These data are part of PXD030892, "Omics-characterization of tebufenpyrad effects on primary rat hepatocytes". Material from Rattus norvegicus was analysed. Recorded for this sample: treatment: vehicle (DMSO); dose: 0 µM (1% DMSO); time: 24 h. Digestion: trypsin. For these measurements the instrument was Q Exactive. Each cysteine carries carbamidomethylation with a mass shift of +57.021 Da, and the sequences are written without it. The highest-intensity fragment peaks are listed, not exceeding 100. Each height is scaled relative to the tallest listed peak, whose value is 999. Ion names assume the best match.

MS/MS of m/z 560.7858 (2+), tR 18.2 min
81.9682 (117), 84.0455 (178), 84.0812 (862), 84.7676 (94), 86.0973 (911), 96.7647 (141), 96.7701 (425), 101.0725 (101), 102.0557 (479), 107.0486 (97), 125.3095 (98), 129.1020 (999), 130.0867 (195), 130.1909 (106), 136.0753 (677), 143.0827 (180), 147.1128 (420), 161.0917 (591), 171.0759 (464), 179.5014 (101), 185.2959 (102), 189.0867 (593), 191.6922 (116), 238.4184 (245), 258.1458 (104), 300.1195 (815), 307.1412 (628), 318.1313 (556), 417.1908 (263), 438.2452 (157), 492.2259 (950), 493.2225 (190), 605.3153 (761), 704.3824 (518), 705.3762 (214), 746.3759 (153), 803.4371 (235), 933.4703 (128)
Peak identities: 84.0455 imm E-H2O; 84.0812 imm K-NH3; 86.0973 imm L/I; 102.0557 imm E; 129.1020 y1-H2O+; 130.0867 y1-NH3+; 147.1128 y1+; 161.0917 a2+; 171.0759 b2-H2O+; 189.0867 b2+; 300.1195 b3-H2O+; 307.1412 y2+; 318.1313 b3+; 417.1908 b4+; 492.2259 y4+; 605.3153 y5+; 704.3824 y6+; 803.4371 y7+
Candidates, best first:
  TSEVVIGQCK - 0.99
Backbone bonds with an ion: 7 of 9; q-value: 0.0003; Protein's organism: Rattus norvegicus; Order taken from the database: T1-S2, G7-Q8